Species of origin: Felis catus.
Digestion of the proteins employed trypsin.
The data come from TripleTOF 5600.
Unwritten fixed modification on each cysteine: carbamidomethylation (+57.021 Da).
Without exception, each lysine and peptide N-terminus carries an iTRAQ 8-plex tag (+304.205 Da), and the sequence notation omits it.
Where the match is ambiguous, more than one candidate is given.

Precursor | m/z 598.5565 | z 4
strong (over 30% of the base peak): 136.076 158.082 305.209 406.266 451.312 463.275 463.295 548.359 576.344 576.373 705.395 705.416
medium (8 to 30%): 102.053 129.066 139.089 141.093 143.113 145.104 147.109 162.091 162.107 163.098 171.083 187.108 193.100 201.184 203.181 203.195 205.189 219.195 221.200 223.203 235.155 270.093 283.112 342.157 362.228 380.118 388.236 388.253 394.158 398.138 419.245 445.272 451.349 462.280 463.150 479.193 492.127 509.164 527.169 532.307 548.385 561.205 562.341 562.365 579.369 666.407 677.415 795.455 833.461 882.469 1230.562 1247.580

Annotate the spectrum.
y1	451.312
y2	579.369
y3	666.407
y4	795.455
y5	882.469
b1	406.266
b2	463.275
b3	576.373
b4	705.416
b5	833.461
y2-NH3	562.341
b2-H2O	445.272
b10-NH3	1230.562
a3	548.359
a4	677.415
immonium E	102.053
immonium Y	136.076
cleaved tag	305.209

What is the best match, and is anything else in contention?
TGIEQGNDAGYVSESQK [almost certain, 99%]

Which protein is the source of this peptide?
enoyl-CoA hydratase (HADHA, A0ABI7XMS2), residues 310 to 326.

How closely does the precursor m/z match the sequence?
Theoretical m/z 598.5617; mass error -8.6 ppm.

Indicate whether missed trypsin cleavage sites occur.
No missed cleavages.

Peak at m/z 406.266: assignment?
That peak, m/z 406.266, is b1: the first residue (T), charge 1+.